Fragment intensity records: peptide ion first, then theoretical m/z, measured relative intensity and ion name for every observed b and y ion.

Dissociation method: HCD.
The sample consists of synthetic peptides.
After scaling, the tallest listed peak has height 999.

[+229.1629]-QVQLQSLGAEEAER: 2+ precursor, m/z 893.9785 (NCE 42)
175.119	559	y1
304.162	60	y2
358.229	999	b1
375.199	250	y3
457.297	330	b2
504.241	150	y4
585.356	410	b3
633.284	20	y5
698.440	120	b4
704.321	30	y6
761.342	50	y7
826.498	80	b5
874.427	30	y8
913.530	50	b6
961.458	50	y9
1083.636	20	b8
1089.517	30	y10
1202.601	30	y11
1330.660	20	y12
1429.728	20	y13

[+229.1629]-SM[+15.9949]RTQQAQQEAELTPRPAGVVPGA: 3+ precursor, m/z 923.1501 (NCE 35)
147.076	10	y2
244.129	999	y3
317.202	20	b1
343.198	50	y4
489.255	10	b6++
524.774	10	b7++
588.803	40	b8++
652.833	40	b9++
717.354	80	b10++
721.386	50	b4
752.872	40	b11++
817.394	80	b12++
920.531	140	y10
924.460	40	b14++
1021.579	100	y11
1134.663	110	y12
1152.606	30	y22++
1163.592	20	b19++
1176.599	10	b8
1213.126	70	b20++
1262.661	110	b21++
1334.743	100	y14
1463.785	50	y15
1591.844	20	y16

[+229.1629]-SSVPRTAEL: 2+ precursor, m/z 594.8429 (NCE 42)
132.102	60	y1
261.145	30	y2
317.202	130	b1
378.732	210	b5++
404.234	370	b2
429.256	50	b6++
464.774	40	b7++
503.303	999	b3
529.296	200	b8++
589.330	10	y5
600.355	30	b4
686.383	170	y6
785.452	40	y7
872.484	100	y8

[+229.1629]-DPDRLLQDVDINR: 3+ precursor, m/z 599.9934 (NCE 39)
175.119	351	y1
289.162	37	y2
345.197	796	b1
357.193	130	b4++
402.246	703	y3
442.250	37	b2
470.277	55	b6++
517.273	111	y4
534.306	74	b7++
543.301	55	y9++
557.277	222	b3
591.819	611	b8++
616.341	333	y5
621.352	278	y10++
641.354	74	b9++
698.867	999	b10++
727.392	962	y12++
731.368	148	y6
755.409	55	b11++
812.431	92	b12++
859.427	111	y7
972.511	74	y8
1085.595	37	y9

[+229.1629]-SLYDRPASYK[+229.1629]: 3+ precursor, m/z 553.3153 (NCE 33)
270.173	30	y2++
313.689	10	y3++
317.202	140	b1
376.276	270	y1
397.734	140	y5++
430.286	160	b2
432.742	999	b5++
475.785	799	y6++
481.269	20	b6++
516.787	20	b7++
533.298	30	y7++
539.339	190	y2
560.303	30	b8++
593.350	150	b3
614.830	40	y8++
626.371	260	y3
641.835	10	b9++
671.372	40	y9++
697.408	90	y4
708.377	260	b4
794.461	350	y5

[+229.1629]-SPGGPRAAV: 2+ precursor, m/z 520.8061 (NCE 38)
118.086	20	y1
189.123	50	y2
317.202	290	b1
362.709	20	y8++
391.230	190	b6++
426.748	40	b7++
462.267	70	b8++
471.276	999	b3
513.314	20	y5
528.298	210	b4
570.336	20	y6
625.351	40	b5
627.357	30	y7
724.410	320	y8

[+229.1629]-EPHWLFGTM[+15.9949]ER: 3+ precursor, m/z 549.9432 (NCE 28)
175.119	50	y1
297.166	440	b3++
359.213	280	b1
378.671	10	y6++
390.206	999	b4++
446.748	529	b5++
451.197	10	y3
456.266	60	b2
520.282	120	b6++
528.253	30	y8++
548.792	40	b7++
552.245	40	y4
593.324	959	b3
596.782	30	y9++
609.266	270	y5
645.308	120	y10++
737.355	10	b10++
756.334	599	y6
779.404	20	b4
869.419	260	y7
1055.498	60	y8